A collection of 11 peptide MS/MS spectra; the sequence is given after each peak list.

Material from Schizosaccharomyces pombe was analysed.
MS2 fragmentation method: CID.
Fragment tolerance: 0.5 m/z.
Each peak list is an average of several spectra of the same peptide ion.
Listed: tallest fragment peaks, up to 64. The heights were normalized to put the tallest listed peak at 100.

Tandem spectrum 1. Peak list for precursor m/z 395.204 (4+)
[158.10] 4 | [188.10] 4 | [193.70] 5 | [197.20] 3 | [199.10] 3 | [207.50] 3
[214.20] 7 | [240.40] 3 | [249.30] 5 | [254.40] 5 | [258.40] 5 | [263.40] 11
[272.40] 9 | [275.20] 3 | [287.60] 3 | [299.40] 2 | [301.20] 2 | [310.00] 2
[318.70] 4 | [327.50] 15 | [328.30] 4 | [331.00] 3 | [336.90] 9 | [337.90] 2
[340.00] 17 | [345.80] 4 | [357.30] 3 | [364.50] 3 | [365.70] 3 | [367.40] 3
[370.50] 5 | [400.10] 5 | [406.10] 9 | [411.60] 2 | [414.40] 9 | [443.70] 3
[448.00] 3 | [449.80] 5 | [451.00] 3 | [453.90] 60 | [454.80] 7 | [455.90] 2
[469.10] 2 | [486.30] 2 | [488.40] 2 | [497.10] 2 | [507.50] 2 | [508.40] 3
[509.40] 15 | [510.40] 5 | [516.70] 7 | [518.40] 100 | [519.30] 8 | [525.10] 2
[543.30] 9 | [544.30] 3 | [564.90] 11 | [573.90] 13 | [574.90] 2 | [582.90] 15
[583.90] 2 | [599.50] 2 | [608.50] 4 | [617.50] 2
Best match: GRLSEEDIERM(ox)VK
Conf.: firm, 99%
Ions assigned:
214.20 b2
272.40 b5^2
327.50 b3
336.90 b6^2
340.00 y5^2 or y8-H2O^3
414.40 b4
453.90 y7^2
509.40 y8-H2O^2
518.40 y8^2
543.30 b5
544.30 b5 M+1
573.90 y9-H2O^2
582.90 y9^2

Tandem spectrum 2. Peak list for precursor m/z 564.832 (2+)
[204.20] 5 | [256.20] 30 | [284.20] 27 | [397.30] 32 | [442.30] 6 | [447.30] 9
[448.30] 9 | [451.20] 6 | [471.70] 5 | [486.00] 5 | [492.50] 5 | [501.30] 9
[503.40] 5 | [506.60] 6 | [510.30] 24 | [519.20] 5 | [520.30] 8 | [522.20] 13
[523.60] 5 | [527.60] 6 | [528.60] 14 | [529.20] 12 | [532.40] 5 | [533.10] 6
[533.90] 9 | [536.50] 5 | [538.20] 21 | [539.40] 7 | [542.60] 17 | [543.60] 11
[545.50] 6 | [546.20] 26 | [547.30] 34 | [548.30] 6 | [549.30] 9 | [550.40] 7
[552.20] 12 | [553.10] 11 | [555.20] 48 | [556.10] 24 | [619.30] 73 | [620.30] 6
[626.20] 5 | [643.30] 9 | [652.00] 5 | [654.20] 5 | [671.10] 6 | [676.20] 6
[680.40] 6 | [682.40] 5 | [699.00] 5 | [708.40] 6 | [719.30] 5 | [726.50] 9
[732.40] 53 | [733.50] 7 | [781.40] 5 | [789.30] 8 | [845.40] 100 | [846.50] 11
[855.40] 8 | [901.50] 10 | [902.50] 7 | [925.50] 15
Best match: GIILLQAMNR
Conf.: good, 90%
Ions assigned:
256.20 a3
284.20 b3
397.30 b4
510.30 b5
619.30 y5
620.30 y5 M+1
732.40 y6
733.50 y6 M+1
845.40 y7
846.50 y7 M+1

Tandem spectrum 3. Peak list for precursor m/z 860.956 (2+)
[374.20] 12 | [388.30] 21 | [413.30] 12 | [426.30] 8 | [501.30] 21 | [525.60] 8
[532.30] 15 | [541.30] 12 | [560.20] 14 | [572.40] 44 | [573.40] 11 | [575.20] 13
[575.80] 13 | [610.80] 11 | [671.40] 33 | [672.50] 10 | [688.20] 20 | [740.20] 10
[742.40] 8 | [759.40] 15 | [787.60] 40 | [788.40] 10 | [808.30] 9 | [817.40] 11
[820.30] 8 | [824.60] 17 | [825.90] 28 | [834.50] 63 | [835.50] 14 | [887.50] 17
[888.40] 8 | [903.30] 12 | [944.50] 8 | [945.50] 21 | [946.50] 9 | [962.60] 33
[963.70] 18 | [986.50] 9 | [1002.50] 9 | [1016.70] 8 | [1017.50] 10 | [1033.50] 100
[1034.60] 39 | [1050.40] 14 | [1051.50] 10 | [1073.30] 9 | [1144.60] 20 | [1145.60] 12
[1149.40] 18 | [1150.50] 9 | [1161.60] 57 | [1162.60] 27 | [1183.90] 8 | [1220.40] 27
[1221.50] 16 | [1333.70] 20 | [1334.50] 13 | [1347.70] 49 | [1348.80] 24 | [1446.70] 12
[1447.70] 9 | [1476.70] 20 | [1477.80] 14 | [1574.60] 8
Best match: FPEWQAQYVALLQK
Conf.: firm, 99%
Ions assigned:
374.20 b3
388.30 y3
501.30 y4
532.30 a4
560.20 b4
572.40 y5
573.40 y5 M+1
671.40 y6
672.50 y6 M+1
688.20 b5
742.40 b6-NH3
759.40 b6
787.60 y13^2
817.40 y7-NH3
834.50 y7
835.50 y7 M+1
887.50 b7
888.40 b7 M+1
944.50 y8-H2O
945.50 y8-NH3
946.50 y8-NH3 M+1
962.60 y8
963.70 y8 M+1
1016.70 y9-NH3
1033.50 y9
1034.60 y9 M+1
1050.40 b8
1051.50 b8 M+1
1144.60 y10-NH3
1145.60 y10-NH3 M+1
1149.40 b9
1150.50 b9 M+1
1161.60 y10
1162.60 y10 M+1
1220.40 b10
1221.50 b10 M+1
1333.70 b11
1334.50 b11 M+1
1347.70 y11
1348.80 y11 M+1
1446.70 b12
1447.70 b12 M+1
1476.70 y12
1477.80 y12 M+1
1574.60 b13

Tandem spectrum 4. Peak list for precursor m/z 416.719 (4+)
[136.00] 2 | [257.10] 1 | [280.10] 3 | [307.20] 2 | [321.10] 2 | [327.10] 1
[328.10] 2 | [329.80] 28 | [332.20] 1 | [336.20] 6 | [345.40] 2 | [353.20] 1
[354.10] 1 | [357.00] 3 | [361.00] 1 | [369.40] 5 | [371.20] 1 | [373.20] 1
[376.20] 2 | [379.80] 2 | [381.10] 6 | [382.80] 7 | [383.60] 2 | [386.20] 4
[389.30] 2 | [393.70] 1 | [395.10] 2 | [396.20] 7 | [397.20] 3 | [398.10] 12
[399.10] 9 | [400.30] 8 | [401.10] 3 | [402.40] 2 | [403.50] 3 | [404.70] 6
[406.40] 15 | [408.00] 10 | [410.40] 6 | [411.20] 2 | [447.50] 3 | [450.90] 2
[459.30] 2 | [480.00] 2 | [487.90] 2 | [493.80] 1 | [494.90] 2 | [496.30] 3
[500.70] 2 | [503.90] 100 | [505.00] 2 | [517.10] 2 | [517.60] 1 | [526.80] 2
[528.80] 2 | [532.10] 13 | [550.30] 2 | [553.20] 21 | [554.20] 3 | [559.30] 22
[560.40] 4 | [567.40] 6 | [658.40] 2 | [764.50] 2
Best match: HGSNYVIEPHLELR
Conf.: firm, 99%
Ions assigned:
136.00 immonium Y
329.80 b6^2
382.80 y6^2
386.20 b7^2
396.20 b4
447.50 y7^2
503.90 y8^2
553.20 y9^2
559.30 b5
560.40 b5 M+1

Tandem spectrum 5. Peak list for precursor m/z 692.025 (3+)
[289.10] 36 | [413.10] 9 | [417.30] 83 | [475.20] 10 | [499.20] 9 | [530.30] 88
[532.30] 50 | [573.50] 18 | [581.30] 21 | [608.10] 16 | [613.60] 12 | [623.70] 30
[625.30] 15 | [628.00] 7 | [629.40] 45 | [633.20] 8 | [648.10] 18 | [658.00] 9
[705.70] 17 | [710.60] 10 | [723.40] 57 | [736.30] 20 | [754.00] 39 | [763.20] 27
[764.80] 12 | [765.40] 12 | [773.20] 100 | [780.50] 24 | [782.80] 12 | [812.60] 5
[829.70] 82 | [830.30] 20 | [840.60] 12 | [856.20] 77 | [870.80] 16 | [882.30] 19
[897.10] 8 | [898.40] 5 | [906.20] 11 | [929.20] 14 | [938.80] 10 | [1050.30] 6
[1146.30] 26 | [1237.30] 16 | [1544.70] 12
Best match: EAYWDAPLSLVEAVLQNR
Conf.: firm, 99%
Ions assigned:
289.10 y2
417.30 y3
530.30 y4
532.30 b4-H2O
623.70 b11^2
629.40 y5
705.70 y13^2
723.40 b13^2
736.30 b6
754.00 y14-H2O^2
763.20 y14^2
773.20 b14^2
812.60 y7-NH3
829.70 b15^2 or y7
856.20 y15^2
1544.70 b14

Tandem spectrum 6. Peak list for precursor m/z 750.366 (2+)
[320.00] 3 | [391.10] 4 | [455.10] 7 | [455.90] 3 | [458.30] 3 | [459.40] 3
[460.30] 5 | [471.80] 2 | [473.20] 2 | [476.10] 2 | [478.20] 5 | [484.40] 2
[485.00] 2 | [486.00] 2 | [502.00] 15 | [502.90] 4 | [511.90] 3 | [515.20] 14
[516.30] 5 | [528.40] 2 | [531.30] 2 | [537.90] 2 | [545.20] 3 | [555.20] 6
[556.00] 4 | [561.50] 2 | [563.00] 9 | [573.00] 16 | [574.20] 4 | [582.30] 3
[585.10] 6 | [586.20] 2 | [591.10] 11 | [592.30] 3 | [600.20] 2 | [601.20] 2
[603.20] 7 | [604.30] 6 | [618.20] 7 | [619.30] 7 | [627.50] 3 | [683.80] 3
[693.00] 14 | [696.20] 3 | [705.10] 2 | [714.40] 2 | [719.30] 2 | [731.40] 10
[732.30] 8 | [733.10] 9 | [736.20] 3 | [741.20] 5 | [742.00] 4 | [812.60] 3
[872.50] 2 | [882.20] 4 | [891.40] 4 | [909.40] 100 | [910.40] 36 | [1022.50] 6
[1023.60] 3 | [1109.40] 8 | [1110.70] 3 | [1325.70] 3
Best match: DFGASIPGHGGLTDR
Conf.: firm, 99%
Ions assigned:
320.00 b3
478.20 b5
563.00 a6
573.00 b6-H2O
591.10 b6
600.20 y6-H2O
618.20 y6
693.00 y14^2
882.20 b9
891.40 y9-H2O
909.40 y9
910.40 y9 M+1
1022.50 y10
1023.60 y10 M+1
1109.40 y11 or b12

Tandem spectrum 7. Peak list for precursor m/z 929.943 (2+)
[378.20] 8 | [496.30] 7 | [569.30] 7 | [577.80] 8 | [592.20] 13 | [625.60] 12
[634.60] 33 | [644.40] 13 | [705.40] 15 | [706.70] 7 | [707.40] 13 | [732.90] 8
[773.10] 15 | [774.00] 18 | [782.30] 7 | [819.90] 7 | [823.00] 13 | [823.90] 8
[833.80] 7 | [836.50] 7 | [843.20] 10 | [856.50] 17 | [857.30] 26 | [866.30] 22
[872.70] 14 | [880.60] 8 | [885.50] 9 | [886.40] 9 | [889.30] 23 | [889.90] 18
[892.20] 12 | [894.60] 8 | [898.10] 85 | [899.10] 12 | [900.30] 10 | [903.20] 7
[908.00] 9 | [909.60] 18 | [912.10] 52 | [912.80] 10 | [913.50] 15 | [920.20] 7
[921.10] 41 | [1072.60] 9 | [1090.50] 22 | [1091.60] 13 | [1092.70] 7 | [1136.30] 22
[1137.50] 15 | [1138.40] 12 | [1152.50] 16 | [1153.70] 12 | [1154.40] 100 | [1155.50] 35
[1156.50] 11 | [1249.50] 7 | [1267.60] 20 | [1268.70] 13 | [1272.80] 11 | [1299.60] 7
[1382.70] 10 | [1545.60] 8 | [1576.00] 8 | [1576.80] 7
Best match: DVVYDIPNHVFM(ox)EHK
Conf.: firm, 99%
Ions assigned:
577.80 y9^2
592.20 b5
634.60 y10^2
705.40 b6
707.40 y5
823.00 y13^2
921.10 precursor-H2O^2
1152.50 b10
1153.70 b10 M+1
1154.40 y9
1155.50 y9 M+1
1249.50 y10-H2O
1267.60 y10
1268.70 y10 M+1
1299.60 b11
1382.70 y11
1545.60 y12

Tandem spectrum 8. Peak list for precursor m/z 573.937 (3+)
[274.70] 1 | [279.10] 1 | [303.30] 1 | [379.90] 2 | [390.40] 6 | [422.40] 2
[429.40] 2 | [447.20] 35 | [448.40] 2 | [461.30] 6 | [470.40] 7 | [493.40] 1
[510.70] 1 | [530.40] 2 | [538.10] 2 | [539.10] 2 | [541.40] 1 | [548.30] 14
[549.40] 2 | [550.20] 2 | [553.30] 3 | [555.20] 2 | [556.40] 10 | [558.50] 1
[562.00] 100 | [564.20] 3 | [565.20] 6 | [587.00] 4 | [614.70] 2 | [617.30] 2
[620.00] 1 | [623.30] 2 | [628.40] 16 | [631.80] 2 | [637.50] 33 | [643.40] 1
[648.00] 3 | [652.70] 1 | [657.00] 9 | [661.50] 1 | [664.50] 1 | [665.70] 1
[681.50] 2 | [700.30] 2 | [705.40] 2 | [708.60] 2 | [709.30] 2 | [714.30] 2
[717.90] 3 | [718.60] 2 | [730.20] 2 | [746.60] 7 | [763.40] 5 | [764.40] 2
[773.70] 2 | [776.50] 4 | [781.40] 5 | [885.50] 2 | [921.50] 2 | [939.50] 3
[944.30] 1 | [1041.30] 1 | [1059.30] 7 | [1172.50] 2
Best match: EYFQNVYDLTGSQR
Conf.: firm, 99%
Ions assigned:
390.40 y3
447.20 y4
448.40 y4 M+1
470.40 y8^2
548.30 y5
549.40 y5 M+1
550.20 b4-H2O
587.00 b9^2
628.40 b10-H2O^2
637.50 b10^2
657.00 b11-H2O^2
763.40 b6-H2O
776.50 y7
781.40 b6
921.50 y8-H2O
939.50 y8
1059.30 b8
1172.50 b9

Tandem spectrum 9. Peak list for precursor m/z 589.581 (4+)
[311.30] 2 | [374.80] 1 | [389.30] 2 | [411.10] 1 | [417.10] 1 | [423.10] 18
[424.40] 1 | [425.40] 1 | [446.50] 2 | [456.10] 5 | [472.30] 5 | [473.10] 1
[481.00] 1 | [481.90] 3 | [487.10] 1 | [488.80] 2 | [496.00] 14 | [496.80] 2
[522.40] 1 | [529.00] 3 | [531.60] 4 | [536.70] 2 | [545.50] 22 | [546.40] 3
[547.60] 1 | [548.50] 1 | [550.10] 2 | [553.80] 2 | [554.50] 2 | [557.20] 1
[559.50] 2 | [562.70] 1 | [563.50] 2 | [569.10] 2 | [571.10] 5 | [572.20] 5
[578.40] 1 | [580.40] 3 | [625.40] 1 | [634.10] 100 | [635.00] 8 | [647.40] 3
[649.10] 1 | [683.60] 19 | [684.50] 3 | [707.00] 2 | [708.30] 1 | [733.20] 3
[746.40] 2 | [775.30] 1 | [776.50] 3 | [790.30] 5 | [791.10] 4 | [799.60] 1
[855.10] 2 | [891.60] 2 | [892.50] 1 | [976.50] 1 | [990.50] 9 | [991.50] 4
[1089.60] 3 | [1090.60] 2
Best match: ALHLLVEDVVPLLGDASSTIHR
Conf.: good, 90%
Ions assigned:
423.10 y12^3
472.30 y9^2
496.00 b9^2
545.50 b10^2
634.10 y12^2
647.40 b6
683.60 y13^2
776.50 b7
891.60 b8
892.50 b8 M+1
990.50 b9
991.50 b9 M+1
1089.60 b10
1090.60 b10 M+1

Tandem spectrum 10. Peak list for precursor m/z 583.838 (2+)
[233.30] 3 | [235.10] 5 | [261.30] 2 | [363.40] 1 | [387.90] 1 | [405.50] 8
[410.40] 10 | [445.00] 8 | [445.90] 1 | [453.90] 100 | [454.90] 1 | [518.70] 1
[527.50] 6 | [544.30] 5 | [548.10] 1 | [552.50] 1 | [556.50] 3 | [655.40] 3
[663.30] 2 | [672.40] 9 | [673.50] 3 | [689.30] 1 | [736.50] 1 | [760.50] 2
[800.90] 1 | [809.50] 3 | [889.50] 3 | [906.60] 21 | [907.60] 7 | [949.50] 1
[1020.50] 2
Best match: IFPHQINVAK
Conf.: firm, 99%
Ions assigned:
233.30 a2
405.50 y7^2
453.90 y8^2
544.30 y5
655.40 y6-NH3
672.40 y6
673.50 y6 M+1
736.50 b6
809.50 y7
889.50 y8-NH3
906.60 y8
907.60 y8 M+1
1020.50 b9

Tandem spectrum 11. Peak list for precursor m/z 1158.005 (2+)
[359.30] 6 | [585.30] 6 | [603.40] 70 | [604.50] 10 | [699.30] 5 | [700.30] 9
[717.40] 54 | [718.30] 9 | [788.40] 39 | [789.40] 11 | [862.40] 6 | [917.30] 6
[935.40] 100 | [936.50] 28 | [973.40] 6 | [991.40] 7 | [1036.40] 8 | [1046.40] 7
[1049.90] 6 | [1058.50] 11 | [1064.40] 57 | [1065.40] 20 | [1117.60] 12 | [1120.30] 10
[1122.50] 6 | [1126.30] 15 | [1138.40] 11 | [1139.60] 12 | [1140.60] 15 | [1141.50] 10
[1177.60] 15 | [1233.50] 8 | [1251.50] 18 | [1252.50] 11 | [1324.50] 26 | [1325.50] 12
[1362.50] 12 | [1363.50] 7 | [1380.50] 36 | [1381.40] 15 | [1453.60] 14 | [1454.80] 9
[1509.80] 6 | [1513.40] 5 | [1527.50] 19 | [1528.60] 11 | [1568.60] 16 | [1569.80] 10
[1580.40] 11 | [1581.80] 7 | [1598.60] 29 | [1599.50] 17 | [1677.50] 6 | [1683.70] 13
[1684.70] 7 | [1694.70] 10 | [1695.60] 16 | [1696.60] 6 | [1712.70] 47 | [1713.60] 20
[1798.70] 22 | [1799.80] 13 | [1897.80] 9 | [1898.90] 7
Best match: AQAM(ox)VDDDEFLEFANPEETK
Conf.: firm, 99%
Ions assigned:
585.30 y5-H2O
603.40 y5
604.50 y5 M+1
699.30 y6-H2O
700.30 y6-NH3
717.40 y6
718.30 y6 M+1
788.40 y7
789.40 y7 M+1
862.40 b8
917.30 y8-H2O
935.40 y8
936.50 y8 M+1
973.40 b9-H2O
991.40 b9
1046.40 y9-H2O
1058.50 y18^2
1064.40 y9
1065.40 y9 M+1
1120.30 b10-H2O
1122.50 y19^2
1138.40 b10
1177.60 y10
1233.50 b11-H2O
1251.50 b11
1252.50 b11 M+1
1324.50 y11
1325.50 y11 M+1
1362.50 b12-H2O
1380.50 b12
1381.40 b12 M+1
1453.60 y12
1527.50 b13
1528.60 b13 M+1
1568.60 y13
1598.60 b14
1599.50 b14 M+1
1683.70 y14
1694.70 b15-H2O
1695.60 b15-NH3
1696.60 b15-NH3 M+1
1712.70 b15
1713.60 b15 M+1
1798.70 y15
1799.80 y15 M+1
1897.80 y16
1898.90 y16 M+1